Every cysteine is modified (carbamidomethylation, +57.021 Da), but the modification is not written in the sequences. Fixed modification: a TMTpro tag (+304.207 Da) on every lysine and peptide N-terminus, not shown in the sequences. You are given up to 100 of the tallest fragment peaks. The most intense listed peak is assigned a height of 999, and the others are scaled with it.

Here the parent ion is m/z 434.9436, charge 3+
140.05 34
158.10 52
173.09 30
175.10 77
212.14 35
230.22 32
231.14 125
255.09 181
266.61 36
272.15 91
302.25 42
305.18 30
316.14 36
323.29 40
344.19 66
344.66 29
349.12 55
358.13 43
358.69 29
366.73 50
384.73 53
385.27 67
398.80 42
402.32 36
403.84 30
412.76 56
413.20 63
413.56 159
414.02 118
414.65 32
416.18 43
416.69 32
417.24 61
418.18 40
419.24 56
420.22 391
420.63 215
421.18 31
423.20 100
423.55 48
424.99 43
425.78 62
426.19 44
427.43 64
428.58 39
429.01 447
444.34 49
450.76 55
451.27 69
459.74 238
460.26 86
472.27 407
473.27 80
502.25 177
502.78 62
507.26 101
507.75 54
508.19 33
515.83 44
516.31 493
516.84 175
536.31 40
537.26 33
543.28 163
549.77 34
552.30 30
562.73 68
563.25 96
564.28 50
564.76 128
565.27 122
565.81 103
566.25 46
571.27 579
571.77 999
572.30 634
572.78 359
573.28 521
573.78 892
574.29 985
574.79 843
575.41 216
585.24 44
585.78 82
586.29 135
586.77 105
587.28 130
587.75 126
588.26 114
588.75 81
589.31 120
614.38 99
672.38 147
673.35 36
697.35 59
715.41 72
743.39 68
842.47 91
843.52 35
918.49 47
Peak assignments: 175.10: y1, 272.15: y2, 385.27: y3, 571.27: y5, 672.38: y6, 743.39: y7, 918.49: b6, 459.74: b6^2, 516.31: b7^2, 564.76: b8^2, 255.09: y2-17, 543.28: b2-17, 614.38: b3-17, 429.01: p-18^3, 673.35: y6 M+1
Peptide: VRATSVLPR
Assignment confidence: highly likely, 95%
Theoretical neutral mass: 1301.8104 Da | Error: -1.1 ppm | Bonds covered: 6 of 8 | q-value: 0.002 | Precursor neutral mass: 1301.809 Da | Stretches of unproven order: V1-R2, S5-V6

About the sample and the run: Sample source (organism): Homo sapiens. The sample: strain: Ramos; material: cells; extract: streptavidin enrichment of probe-labelled proteins (protein-directed ABPP); method: TMT multiplex, MS3, Orbitrap; multiplexed conditions: DMSO or competitors FWG-1A, FWG-1B, FWG-2A, FWG-2B (50 µM, 3 h) followed by alkyne probes FWG-3A, FWG-3B, FWG-4A, FWG-4B (10 µM, 1 h); fraction: 01. Digestion was done with trypsin. The fragments were produced by CID. Fragments were measured at unit resolution, so match them within 0.5 m/z.